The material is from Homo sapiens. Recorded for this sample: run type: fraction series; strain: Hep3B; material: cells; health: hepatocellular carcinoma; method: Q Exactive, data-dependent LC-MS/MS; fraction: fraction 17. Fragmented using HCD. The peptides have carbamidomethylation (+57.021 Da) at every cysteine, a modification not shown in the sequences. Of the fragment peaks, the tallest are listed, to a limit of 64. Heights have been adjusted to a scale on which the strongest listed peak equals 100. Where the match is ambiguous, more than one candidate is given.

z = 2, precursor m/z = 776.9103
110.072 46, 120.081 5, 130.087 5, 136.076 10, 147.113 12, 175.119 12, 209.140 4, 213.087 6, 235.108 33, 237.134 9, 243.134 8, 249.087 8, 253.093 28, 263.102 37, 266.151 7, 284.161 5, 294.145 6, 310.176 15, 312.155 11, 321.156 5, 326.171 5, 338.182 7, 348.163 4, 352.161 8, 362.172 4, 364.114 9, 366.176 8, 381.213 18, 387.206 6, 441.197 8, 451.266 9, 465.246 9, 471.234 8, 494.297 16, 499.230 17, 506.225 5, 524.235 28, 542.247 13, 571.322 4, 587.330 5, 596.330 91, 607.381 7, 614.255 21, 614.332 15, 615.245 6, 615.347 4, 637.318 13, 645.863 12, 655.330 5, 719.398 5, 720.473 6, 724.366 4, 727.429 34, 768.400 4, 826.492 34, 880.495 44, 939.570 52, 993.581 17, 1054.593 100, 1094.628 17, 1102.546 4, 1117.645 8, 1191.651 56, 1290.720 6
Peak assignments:
y1: 175.119
y2: 338.182
y3: 451.266
y4: 614.332
y7: 939.570
y8: 1054.593
y9: 1191.651
y9++: 596.330
y10: 1290.720
y10++: 645.863
y11++: 719.398
b2: 263.102
b3: 362.172
b4: 499.230
b5: 614.255
y2-NH3: 321.156
y9-H2O++: 587.330
a2: 235.108
a4: 471.234
prec-NH3++: 768.400
internal VH-CO: 209.140
internal VH: 237.134
internal HD: 253.093
internal VHD: 352.161
internal HDL: 366.176
internal VHDL: 465.246
immonium H: 110.072
immonium F: 120.081
immonium Y: 136.076
Proposed peptides: {"DFVHDLVLYLYR": "high, 99%"}
PTMs: none | Backbone bonds with an ion: 9 of 11 | Protein match: Clathrin heavy chain 1 (CLTC, Q00610) | Protein positions: 782-793 | Precursor neutral mass: 1551.806 Da